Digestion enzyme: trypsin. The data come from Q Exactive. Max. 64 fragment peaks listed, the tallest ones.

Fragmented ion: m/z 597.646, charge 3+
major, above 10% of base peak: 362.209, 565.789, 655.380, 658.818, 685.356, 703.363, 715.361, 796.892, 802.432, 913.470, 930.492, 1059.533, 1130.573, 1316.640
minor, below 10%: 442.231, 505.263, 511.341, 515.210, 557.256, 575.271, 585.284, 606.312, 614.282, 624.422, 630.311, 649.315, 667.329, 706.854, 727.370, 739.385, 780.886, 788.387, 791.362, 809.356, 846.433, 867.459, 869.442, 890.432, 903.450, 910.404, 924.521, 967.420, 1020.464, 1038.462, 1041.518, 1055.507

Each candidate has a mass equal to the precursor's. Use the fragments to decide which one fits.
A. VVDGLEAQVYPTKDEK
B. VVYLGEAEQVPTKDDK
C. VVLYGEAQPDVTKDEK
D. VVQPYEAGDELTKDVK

B, namely VVYLGEAEQVPTKDDK. Matched b and y fragment ions: 3 for A, 15 for B, 8 for C and 2 for D.

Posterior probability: 99%
Identified fragments: 505.263 = y4, 606.312 = y5, 703.363 = y6, 802.432 = y7, 930.492 = y8, 1059.533 = y9, 1130.573 = y10, 565.789 = y10 2+, 630.311 = y11 2+, 1316.640 = y12, 658.818 = y12 2+, 715.361 = y13 2+, 796.892 = y14 2+, 846.433 = y15 2+, 362.209 = b3, 685.356 = y6-H2O, 913.470 = y8-NH3, 1041.518 = y9-H2O, 706.854 = y13-NH3 2+, 788.387 = y14-NH3 2+, 442.231 = int. PTKD, 557.256 = int. PTKDD